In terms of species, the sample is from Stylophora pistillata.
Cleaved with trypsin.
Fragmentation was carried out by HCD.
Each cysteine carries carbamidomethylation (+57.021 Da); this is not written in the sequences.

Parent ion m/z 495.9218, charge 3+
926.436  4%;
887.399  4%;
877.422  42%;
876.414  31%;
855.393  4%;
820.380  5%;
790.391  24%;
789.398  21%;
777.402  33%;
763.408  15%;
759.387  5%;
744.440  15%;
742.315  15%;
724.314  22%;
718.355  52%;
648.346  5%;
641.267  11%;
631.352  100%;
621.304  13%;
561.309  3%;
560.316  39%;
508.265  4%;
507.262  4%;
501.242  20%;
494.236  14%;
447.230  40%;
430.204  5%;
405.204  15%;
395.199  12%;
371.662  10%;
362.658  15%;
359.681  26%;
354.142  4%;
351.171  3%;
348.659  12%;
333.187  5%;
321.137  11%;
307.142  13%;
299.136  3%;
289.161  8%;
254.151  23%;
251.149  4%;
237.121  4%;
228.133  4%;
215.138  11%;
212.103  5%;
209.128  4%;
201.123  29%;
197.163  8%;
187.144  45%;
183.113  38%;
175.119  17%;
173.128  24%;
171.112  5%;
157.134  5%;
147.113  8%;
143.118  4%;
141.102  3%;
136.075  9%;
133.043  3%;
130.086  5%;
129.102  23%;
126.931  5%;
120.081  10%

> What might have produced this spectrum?
IHENM[Oxidation]TLALNSAR
Reliability: 99%

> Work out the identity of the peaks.
y1 (175.119); y3 (333.187); y4 (447.230); y5 (560.316); y6 (631.352); y7 (744.440); b2 (251.149); b4 (494.236); b5 (641.267); b5++ (321.137); b6 (742.315); b6++ (371.662); b7 (855.393); b8 (926.436); y4-NH3 (430.204); b6-H2O (724.314); b6-H2O++ (362.658)

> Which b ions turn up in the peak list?
b2, b4, b5, b6, b7 and b8.

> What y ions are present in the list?
y1, y3, y4, y5, y6 and y7.

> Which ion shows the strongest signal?
m/z 631.352: y6, the last 6 residues (ALNSAR), charge 1+.